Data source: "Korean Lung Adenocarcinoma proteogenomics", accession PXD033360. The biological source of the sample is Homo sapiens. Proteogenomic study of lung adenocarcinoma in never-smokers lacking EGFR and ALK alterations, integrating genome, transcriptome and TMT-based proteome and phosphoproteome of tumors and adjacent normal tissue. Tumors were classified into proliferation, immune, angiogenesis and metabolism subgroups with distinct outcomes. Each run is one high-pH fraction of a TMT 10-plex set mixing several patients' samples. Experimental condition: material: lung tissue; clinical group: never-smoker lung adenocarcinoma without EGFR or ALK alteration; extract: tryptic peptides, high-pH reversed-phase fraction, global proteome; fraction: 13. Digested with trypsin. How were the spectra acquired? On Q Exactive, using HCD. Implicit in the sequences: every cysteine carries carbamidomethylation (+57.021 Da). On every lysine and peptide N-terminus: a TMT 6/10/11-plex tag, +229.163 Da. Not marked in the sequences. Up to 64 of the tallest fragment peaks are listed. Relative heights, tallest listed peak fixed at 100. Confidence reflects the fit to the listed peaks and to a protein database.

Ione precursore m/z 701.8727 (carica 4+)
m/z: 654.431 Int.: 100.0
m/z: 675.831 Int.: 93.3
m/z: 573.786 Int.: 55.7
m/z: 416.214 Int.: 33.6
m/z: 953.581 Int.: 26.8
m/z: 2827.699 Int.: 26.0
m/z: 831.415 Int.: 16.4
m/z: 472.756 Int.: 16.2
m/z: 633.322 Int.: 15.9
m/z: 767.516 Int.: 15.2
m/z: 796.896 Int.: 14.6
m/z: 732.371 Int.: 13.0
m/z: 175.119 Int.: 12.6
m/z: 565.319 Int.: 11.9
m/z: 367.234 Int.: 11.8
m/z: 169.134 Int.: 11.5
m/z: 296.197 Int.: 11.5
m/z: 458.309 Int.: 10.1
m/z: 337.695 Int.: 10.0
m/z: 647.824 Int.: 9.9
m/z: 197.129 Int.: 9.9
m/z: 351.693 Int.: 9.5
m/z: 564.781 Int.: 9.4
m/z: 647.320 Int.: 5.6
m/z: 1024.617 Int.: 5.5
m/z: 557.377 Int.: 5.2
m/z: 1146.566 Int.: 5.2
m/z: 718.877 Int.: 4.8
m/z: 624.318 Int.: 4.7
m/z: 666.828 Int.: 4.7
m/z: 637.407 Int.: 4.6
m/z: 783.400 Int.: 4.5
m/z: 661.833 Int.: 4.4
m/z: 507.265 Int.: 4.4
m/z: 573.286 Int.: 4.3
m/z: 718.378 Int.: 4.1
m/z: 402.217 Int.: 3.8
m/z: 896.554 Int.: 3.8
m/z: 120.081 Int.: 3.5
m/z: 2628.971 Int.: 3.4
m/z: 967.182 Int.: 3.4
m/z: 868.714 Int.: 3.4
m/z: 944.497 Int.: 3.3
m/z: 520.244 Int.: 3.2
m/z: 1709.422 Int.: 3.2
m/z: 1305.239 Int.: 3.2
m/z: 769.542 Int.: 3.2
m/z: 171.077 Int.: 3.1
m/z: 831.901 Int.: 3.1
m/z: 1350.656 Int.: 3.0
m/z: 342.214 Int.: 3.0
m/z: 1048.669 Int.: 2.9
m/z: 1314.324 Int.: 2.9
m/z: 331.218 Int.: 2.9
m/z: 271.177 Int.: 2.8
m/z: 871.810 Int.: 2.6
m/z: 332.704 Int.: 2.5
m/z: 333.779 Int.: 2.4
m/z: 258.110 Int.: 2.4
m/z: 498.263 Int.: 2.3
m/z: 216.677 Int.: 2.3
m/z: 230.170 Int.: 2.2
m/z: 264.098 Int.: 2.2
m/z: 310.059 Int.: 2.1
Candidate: TFSHELSDFGLESTAGEIPVVAIR (confidence 0.99)
PTMs: only the fixed ones
Elemental formula: C123[13C]4H199N30[15N]O40
Bonds covered: 18 of 23
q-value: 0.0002
From protein: Protein disulfide-isomerase A3 (PDIA3, P30101)
Taxon: Homo sapiens
Observed mass: 2803.462 Da
Fragment annotation:
m/z: 654.431 Int.: 100.0 [y6]
m/z: 675.831 Int.: 93.3 [b10^2]
m/z: 573.786 Int.: 55.7 [b8^2]
m/z: 416.214 Int.: 33.6 [b5^2]
m/z: 953.581 Int.: 26.8 [y9]
m/z: 2827.699 Int.: 26.0 [unassigned]
m/z: 831.415 Int.: 16.4 [b5]
m/z: 472.756 Int.: 16.2 [b6^2]
m/z: 633.322 Int.: 15.9 [unassigned]
m/z: 767.516 Int.: 15.2 [y7]
m/z: 796.896 Int.: 14.6 [b12^2]
m/z: 732.371 Int.: 13.0 [b11^2]
m/z: 175.119 Int.: 12.6 [y1]
m/z: 565.319 Int.: 11.9 [b3]
m/z: 367.234 Int.: 11.8 [int(PVVA)]
m/z: 169.134 Int.: 11.5 [int(PV-CO)]
m/z: 296.197 Int.: 11.5 [int(PVV)]
m/z: 458.309 Int.: 10.1 [y4]
m/z: 337.695 Int.: 10.0 [unassigned]
m/z: 647.824 Int.: 9.9 [unassigned]
m/z: 197.129 Int.: 9.9 [int(PV)]
m/z: 351.693 Int.: 9.5 [b4^2]
m/z: 564.781 Int.: 9.4 [b8-H2O^2]
m/z: 647.320 Int.: 5.6 [b9^2]
m/z: 1024.617 Int.: 5.5 [y10]
m/z: 557.377 Int.: 5.2 [y5]
m/z: 1146.566 Int.: 5.2 [b8]
m/z: 718.877 Int.: 4.8 [unassigned]
m/z: 624.318 Int.: 4.7 [unassigned]
m/z: 666.828 Int.: 4.7 [b10-H2O^2]
m/z: 637.407 Int.: 4.6 [y6-NH3]
m/z: 783.400 Int.: 4.5 [unassigned]
m/z: 661.833 Int.: 4.4 [unassigned]
m/z: 507.265 Int.: 4.4 [b7-H2O^2]
m/z: 573.286 Int.: 4.3 [unassigned]
m/z: 718.378 Int.: 4.1 [unassigned]
m/z: 402.217 Int.: 3.8 [unassigned]
m/z: 896.554 Int.: 3.8 [y8]
m/z: 120.081 Int.: 3.5 [F immonium]
m/z: 2628.971 Int.: 3.4 [unassigned]
m/z: 967.182 Int.: 3.4 [unassigned]
m/z: 868.714 Int.: 3.4 [unassigned]
m/z: 944.497 Int.: 3.3 [b6]
m/z: 520.244 Int.: 3.2 [unassigned]
m/z: 1709.422 Int.: 3.2 [unassigned]
m/z: 1305.239 Int.: 3.2 [unassigned]
m/z: 769.542 Int.: 3.2 [unassigned]
m/z: 171.077 Int.: 3.1 [unassigned]
m/z: 831.901 Int.: 3.1 [unassigned]
m/z: 1350.656 Int.: 3.0 [b10]
m/z: 342.214 Int.: 3.0 [y3-NH3]
m/z: 1048.669 Int.: 2.9 [unassigned]
m/z: 1314.324 Int.: 2.9 [unassigned]
m/z: 331.218 Int.: 2.9 [b1]
m/z: 271.177 Int.: 2.8 [y2-NH3]
m/z: 871.810 Int.: 2.6 [unassigned]
m/z: 332.704 Int.: 2.5 [unassigned]
m/z: 333.779 Int.: 2.4 [unassigned]
m/z: 258.110 Int.: 2.4 [int(AGE)]
m/z: 498.263 Int.: 2.3 [unassigned]
m/z: 216.677 Int.: 2.3 [unassigned]
m/z: 230.170 Int.: 2.2 [tag ion]
m/z: 264.098 Int.: 2.2 [unassigned]
m/z: 310.059 Int.: 2.1 [unassigned]